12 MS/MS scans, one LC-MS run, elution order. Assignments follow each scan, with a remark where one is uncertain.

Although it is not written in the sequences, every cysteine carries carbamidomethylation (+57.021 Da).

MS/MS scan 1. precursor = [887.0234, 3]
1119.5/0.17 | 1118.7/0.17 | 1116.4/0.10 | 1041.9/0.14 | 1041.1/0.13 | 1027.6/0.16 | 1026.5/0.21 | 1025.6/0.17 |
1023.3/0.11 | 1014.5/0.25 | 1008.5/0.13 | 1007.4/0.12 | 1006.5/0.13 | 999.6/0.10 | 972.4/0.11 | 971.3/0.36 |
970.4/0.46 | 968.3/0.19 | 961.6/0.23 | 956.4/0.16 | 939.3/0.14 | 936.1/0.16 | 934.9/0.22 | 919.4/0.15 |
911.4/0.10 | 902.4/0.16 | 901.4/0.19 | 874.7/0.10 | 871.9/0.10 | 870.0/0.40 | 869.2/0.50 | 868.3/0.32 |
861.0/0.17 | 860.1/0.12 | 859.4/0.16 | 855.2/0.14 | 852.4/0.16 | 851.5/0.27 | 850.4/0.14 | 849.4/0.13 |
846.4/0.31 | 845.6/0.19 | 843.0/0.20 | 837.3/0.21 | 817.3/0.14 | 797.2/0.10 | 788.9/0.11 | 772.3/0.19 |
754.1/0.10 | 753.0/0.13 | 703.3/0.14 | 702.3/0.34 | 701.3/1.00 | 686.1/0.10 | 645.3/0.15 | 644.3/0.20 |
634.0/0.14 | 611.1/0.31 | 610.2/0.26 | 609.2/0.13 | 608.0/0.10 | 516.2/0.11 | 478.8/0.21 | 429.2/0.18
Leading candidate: MYQGGAGGDMGGAM(ox)DDDGPSAGGASGAGPK at M+1
Match confidence: 0.90
Matched intensity: 27%; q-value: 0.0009; Precursor neutral mass: 2658.048 Da (M+1 peak)
Interpreted peaks: y5 at 429.2; y6 at 516.2; y8 at 644.3; y9 at 701.3; y10 at 772.3; y11 at 859.4; y12 at 956.4; y18^2 at 788.9; y19^2 at 817.3; y21^2 at 911.4; b10 at 968.3; b21-18^2 at 970.4; y9+i at 702.3

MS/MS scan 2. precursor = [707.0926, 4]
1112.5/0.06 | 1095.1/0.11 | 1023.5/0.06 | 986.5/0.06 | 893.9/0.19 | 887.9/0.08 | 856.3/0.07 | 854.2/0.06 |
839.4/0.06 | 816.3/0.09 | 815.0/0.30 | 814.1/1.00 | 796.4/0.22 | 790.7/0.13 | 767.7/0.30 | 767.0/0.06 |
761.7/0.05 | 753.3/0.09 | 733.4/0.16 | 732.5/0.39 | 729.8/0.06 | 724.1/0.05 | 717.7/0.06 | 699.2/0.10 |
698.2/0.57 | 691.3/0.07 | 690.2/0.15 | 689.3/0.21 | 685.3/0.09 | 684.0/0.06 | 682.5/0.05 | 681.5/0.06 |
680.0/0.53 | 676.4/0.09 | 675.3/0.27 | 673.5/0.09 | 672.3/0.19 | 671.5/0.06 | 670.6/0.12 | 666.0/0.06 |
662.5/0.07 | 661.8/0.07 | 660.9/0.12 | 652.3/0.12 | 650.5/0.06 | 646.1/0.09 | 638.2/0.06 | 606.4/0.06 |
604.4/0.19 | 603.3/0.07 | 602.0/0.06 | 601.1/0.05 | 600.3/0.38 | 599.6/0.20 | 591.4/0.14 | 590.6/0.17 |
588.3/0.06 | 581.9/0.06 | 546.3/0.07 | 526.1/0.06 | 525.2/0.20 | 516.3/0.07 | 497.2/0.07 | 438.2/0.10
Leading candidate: TAKPLVISHEGASGDYPSCTDISYQK at M+1
Match confidence: 0.90
Matched intensity: 31%; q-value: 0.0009; Precursor neutral mass: 2824.341 Da (M+1 peak)
Interpreted peaks: y3 at 438.2; y4 at 525.2; y6 at 753.3; y10^2 at 600.3; b14^2 at 675.3; b15^2 at 732.5; b16^2 at 814.1; y13^2 or b22^3 at 767.7; y4+i at 526.1

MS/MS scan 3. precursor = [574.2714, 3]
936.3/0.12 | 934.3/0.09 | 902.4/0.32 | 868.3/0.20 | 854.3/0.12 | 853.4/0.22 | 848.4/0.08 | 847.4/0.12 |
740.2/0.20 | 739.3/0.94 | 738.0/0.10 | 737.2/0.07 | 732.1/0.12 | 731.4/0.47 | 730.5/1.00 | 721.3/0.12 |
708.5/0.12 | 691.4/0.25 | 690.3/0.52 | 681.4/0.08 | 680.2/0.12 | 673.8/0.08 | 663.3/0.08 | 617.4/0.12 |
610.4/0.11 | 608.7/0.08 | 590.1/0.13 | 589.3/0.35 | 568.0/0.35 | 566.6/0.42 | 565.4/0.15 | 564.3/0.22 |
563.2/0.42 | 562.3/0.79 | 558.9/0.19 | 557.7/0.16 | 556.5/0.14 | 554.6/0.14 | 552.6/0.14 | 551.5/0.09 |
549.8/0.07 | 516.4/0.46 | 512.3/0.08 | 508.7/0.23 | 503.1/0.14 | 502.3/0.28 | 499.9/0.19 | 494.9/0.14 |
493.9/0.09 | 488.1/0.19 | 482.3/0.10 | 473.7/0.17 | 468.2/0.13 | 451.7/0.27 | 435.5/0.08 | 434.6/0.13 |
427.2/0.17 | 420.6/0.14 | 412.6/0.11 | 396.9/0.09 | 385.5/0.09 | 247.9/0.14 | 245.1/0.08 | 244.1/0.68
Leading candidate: VSHGWLGMYTTQ(deam)DPK
Match confidence: 0.95
Mass error: -0.2 ppm; Matched intensity: 44%; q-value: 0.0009; Precursor neutral mass: 1719.792 Da
Interpreted peaks: y2 at 244.1; y4 at 488.1; y5 at 589.3; y6 at 690.3; y7 at 853.4; y7^2 at 427.2; b7 at 737.2; b8 at 868.3; b9^2 at 516.4; b10^2 at 566.6; b11^2 at 617.4; b13^2 at 739.3; b10-18^2 at 557.7; b13-18^2 at 730.5; y5+i at 590.1; y6+i at 691.4; y7+i at 854.3

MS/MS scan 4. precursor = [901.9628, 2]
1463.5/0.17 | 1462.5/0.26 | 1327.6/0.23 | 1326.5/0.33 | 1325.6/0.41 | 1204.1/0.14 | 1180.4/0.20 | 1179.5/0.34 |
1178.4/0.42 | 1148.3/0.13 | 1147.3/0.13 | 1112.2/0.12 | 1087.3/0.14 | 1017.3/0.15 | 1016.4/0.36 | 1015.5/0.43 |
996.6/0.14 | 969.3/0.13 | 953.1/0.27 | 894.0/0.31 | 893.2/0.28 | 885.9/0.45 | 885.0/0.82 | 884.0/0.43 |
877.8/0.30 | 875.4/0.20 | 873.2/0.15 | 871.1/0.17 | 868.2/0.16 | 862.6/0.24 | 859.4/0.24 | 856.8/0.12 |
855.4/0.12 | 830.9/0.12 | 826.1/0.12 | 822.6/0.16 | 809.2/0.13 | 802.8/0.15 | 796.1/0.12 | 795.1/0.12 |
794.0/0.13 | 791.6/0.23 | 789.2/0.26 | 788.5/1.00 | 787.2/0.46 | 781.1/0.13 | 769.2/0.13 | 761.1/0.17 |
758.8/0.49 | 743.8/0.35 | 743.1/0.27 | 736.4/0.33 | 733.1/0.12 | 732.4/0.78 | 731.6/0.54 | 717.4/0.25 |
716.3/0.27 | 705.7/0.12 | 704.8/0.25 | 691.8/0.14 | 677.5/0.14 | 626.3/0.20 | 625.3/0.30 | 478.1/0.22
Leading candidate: NIIHFYN(deam)LANQAVER
Match confidence: 0.60
Runners-up: something unlisted, probability 0.40
Precursor neutral mass: 1801.911 Da
Interpreted peaks: y6 at 716.3; y7 at 787.2; y9 at 1015.5; y10 at 1178.4; y11 at 1325.6; y12 at 1462.5; b4 at 478.1; b5 at 625.3; b9 at 1087.3; b6 or y13^2 at 788.5; precursor-18^2 at 893.2; y10+i at 1179.5; y11+i at 1326.5; y12+i at 1463.5

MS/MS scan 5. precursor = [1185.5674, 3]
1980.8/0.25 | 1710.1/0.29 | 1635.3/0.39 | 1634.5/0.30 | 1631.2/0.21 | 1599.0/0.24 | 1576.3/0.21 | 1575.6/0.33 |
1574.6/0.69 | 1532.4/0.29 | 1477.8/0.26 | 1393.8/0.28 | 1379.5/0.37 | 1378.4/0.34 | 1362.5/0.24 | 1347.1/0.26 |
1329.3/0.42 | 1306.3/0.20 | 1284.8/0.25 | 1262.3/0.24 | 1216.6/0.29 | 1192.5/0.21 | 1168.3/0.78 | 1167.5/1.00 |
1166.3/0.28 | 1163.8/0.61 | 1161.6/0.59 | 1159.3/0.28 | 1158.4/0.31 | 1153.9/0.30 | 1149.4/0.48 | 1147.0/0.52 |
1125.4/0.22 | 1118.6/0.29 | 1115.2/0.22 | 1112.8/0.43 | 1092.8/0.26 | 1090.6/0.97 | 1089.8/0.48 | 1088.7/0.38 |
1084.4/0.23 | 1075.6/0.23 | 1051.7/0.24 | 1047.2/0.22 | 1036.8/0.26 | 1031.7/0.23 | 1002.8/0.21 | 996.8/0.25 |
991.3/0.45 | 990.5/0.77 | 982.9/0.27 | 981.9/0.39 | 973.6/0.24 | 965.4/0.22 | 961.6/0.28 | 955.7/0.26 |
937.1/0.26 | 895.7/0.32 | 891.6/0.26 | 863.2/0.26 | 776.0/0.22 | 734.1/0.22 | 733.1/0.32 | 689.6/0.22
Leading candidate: HRPSSSFNTTFWTTNSGAPVWNNTSAMTIGQR at M+1
Match confidence: 0.80
Runners-up: something unlisted, probability 0.20
Precursor neutral mass: 3553.680 Da (M+1 peak)
Interpreted peaks: y11 at 1192.5; y13 at 1477.8; y14 at 1574.6; y17^2 at 895.7; y21^2 at 1147.0; y25^2 at 1378.4; y30^2 at 1631.2; b18^2 at 990.5; b20^2 at 1088.7; b28-18^2 at 1532.4; y14+i at 1575.6

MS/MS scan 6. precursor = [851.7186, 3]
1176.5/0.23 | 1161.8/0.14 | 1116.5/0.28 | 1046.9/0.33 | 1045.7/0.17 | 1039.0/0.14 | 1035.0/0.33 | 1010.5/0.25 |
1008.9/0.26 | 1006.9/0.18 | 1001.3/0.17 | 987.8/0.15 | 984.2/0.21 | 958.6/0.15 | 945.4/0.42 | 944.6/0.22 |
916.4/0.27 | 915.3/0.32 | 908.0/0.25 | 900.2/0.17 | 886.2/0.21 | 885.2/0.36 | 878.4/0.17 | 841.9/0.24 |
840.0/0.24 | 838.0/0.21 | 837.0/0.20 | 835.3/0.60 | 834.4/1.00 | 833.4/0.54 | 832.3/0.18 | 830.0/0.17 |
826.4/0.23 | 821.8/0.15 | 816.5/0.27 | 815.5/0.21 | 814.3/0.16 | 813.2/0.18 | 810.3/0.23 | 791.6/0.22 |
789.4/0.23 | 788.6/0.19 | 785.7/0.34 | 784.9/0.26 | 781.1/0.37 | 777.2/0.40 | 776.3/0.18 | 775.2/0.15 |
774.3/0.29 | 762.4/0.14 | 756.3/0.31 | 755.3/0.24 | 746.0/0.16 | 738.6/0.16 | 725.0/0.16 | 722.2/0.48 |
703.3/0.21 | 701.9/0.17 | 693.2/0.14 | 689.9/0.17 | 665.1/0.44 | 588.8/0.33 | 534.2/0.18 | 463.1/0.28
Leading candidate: FATFIASSN(deam)GNDETIVYGMAQCR
Match confidence: 0.50
Runners-up: FATFIASSNGN(deam)DETIVYGMAQCR, probability 0.10; something unlisted, probability 0.40
Precursor neutral mass: 2552.134 Da
Interpreted peaks, assuming the first: y3 at 463.1; y4 at 534.2; y5 at 665.1; y6 at 722.2; y7 at 885.2; y8 at 984.2; b15^2 at 785.7; b18^2 at 945.4; b19^2 at 1010.5; y7+i at 886.2

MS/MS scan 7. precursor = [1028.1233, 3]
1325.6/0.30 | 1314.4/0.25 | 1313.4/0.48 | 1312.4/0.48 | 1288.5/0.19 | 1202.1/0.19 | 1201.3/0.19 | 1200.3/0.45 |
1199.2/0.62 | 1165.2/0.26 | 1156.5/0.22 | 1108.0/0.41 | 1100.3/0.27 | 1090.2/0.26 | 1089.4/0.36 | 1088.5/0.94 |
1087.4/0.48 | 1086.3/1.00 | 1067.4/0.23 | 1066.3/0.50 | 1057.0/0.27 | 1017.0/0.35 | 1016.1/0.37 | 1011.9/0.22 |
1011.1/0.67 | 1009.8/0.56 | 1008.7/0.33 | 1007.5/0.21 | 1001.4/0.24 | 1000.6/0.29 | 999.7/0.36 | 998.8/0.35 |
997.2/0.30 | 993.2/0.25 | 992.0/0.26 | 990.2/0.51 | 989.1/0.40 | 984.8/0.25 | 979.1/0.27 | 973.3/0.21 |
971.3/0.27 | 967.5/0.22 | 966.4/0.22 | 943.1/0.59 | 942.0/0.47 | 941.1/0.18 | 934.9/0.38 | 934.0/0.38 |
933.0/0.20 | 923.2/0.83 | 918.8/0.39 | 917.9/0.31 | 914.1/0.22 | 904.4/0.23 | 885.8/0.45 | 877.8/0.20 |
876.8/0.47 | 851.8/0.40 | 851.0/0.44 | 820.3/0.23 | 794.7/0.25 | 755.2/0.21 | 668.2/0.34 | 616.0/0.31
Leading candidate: LFFHDCFVN(deam)GCDASVLLDDTSSFTGEK
Match confidence: 0.40
Runners-up: LFFHDCFVNGCDGSLLLDDTSSFTGEK at M+1, probability 0.25; LFFHDCFVNGCDASVLLDDTSSFTGEK at M+1, probability 0.10; something unlisted, probability 0.25
Precursor neutral mass: 3081.348 Da
Interpreted peaks, assuming the first: y6 at 668.2; y7 at 755.2; y9 at 971.3; y10 at 1086.3; y11 at 1199.2; y12 at 1312.4; y17^2 at 923.2; y19^2 at 1008.7; b6 at 820.3; b8 at 1066.3; b15^2 at 885.8; b17^2 at 998.8; b8+i at 1067.4; y10+i at 1087.4; y11+i at 1200.3; y12+i at 1313.4

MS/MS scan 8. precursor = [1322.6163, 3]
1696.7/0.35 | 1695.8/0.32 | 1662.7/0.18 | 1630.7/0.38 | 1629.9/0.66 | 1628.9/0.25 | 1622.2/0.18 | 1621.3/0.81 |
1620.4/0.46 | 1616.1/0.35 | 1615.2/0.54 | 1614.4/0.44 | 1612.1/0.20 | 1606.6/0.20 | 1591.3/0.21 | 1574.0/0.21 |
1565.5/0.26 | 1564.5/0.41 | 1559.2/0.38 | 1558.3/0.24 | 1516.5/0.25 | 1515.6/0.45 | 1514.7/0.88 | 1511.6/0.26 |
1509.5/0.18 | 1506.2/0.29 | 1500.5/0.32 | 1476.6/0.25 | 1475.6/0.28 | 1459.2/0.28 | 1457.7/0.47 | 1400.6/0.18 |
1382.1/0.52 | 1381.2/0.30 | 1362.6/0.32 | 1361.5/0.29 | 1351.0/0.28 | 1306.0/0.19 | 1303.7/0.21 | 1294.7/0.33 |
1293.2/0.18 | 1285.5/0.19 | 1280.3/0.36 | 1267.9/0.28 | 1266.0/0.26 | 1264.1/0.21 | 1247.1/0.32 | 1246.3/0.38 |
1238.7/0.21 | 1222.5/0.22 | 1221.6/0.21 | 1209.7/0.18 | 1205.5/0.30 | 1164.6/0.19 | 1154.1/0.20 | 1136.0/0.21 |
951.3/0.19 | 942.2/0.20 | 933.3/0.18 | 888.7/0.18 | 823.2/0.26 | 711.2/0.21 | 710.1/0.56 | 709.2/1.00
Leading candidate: MGGTTQYTVNNQMVNATLMNIADNPTNVQLPGMYNK + a sodium ion in place of a proton (+21.982 Da) (site open)
Match confidence: 0.40
Runners-up: something unlisted, probability 0.60
Precursor neutral mass: 3964.827 Da
Interpreted peaks: y6 at 709.2; y12 at 1361.5; y13 at 1475.6; y25^2 at 1400.6; y26^2 at 1457.7; y29^2 at 1614.4; y30^2 at 1695.8; b23^2 at 1246.3; b27^2 at 1459.2; b30-18^2 at 1620.4; y6+i at 710.1; y13+i at 1476.6

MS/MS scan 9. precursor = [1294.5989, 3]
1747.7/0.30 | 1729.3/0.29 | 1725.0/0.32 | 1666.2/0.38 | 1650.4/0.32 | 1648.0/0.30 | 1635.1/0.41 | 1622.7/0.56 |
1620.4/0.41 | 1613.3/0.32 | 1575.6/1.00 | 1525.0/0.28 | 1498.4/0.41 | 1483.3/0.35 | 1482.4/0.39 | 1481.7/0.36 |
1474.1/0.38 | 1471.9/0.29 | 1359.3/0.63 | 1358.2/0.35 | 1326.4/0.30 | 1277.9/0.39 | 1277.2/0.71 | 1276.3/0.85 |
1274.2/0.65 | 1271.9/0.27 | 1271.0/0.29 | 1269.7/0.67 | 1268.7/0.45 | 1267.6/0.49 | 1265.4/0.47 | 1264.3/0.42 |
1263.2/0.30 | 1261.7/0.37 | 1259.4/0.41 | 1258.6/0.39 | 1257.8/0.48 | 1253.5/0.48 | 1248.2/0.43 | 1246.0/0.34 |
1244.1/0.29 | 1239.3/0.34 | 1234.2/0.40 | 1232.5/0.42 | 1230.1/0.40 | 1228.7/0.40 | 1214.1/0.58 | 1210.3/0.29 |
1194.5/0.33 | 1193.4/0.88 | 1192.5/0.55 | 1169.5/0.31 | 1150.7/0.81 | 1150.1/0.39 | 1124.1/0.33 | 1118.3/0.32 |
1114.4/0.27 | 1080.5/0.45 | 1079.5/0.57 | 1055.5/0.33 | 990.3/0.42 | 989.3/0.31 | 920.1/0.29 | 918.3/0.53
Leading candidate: EWVQDYVNHYYPEPSLVESDAELQAWWEEIR at M+1
Match confidence: 0.45
Runners-up: EWVQDYVN(deam)HYYPEPSLVESDAELQAWWEEIR, probability 0.10; something unlisted, probability 0.45
Precursor neutral mass: 3880.775 Da (M+1 peak)
Interpreted peaks, assuming the first: y6 at 918.3; y7 at 989.3; y18^2 at 1079.5; y20^2 at 1192.5; y21^2 at 1274.2; b7 at 920.1; b21^2 at 1261.7; b22^2 at 1326.4; b25^2 at 1482.4; b26^2 at 1575.6

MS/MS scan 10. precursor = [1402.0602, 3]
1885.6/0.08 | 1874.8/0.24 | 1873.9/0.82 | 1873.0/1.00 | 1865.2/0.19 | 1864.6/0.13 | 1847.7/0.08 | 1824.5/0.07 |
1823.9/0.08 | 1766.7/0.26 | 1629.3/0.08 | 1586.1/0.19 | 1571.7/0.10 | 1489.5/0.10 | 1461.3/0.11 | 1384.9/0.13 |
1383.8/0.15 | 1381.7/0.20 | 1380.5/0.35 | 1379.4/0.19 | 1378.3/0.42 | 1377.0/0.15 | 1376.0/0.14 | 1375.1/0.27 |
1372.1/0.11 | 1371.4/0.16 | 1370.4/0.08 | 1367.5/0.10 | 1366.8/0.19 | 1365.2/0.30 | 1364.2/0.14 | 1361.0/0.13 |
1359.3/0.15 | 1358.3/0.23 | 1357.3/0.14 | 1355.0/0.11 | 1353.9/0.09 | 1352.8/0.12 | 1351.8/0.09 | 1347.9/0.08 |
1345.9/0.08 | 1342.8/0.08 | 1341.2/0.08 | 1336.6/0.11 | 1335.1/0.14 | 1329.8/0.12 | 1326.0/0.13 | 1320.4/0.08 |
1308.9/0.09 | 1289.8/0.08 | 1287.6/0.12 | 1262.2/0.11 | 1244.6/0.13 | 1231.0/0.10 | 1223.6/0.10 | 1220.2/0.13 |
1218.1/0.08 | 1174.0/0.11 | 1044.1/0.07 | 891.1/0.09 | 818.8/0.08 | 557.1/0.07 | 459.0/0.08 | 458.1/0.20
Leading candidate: AQEAVVNSRPFSETLVEVLYNINEQLQTEDIDVPLTK at M+2
Match confidence: 0.50
Runners-up: something unlisted, probability 0.50
Precursor neutral mass: 4203.159 Da (M+2 peak)
Interpreted peaks: y4 at 458.1; b21^2 at 1174.0; b22^2 at 1231.0; b32^2 at 1823.9; b33^2 at 1873.0; y22^2 or b23^2 at 1287.6; y4+i at 459.0

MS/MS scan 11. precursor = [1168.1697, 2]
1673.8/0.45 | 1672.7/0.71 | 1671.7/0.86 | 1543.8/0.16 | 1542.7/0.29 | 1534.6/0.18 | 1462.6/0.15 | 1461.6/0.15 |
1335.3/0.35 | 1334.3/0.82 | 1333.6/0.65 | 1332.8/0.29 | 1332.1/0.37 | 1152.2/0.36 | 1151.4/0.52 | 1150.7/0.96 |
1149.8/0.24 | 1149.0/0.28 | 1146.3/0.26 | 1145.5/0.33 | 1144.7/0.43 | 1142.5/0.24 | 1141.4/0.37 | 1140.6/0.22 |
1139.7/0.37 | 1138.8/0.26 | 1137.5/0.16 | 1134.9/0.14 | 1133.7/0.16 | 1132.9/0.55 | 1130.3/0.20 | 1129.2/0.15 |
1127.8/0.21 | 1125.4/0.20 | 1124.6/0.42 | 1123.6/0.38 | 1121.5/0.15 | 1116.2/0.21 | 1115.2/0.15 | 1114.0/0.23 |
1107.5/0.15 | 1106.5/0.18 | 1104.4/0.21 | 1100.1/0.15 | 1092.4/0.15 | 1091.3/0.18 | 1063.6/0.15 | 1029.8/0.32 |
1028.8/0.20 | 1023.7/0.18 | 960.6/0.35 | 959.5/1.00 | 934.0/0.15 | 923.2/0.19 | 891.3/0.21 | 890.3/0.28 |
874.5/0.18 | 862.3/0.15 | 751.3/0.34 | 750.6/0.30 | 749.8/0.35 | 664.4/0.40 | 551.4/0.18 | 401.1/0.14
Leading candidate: PLVLQLPIGAEDAFQGVVDLIK
Match confidence: 0.40
Runners-up: something unlisted, probability 0.60
Precursor neutral mass: 2334.325 Da
Interpreted peaks: y12 at 1333.6; y14 at 1461.6; y16 at 1671.7; b5 at 551.4; b6 at 664.4; b8 at 874.5; y14+i at 1462.6; y16+i at 1672.7

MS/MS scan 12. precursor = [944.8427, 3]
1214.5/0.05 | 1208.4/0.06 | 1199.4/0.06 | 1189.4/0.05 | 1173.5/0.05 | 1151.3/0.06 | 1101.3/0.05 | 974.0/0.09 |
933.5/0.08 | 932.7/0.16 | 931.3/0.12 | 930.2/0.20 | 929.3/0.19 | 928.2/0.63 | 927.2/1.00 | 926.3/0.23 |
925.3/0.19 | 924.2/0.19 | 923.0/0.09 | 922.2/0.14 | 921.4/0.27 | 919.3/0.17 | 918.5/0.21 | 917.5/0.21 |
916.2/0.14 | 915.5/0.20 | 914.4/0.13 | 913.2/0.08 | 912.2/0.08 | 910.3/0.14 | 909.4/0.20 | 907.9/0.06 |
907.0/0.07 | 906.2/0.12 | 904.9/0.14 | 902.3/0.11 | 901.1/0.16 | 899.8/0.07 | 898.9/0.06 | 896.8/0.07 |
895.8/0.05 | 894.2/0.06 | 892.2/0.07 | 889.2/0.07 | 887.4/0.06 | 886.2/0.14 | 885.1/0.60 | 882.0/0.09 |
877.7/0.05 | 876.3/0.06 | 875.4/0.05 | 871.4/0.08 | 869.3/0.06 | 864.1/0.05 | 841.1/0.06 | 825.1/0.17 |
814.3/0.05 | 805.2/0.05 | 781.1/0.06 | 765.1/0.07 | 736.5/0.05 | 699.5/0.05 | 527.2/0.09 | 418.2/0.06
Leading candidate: no confident match
Precursor neutral mass: 2831.506 Da

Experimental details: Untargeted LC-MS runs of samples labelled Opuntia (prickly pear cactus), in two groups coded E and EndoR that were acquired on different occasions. The proteins underwent trypsin digestion. Tandem mass spectra were obtained by CID. Expect fragment mass errors of up to 0.5 m/z.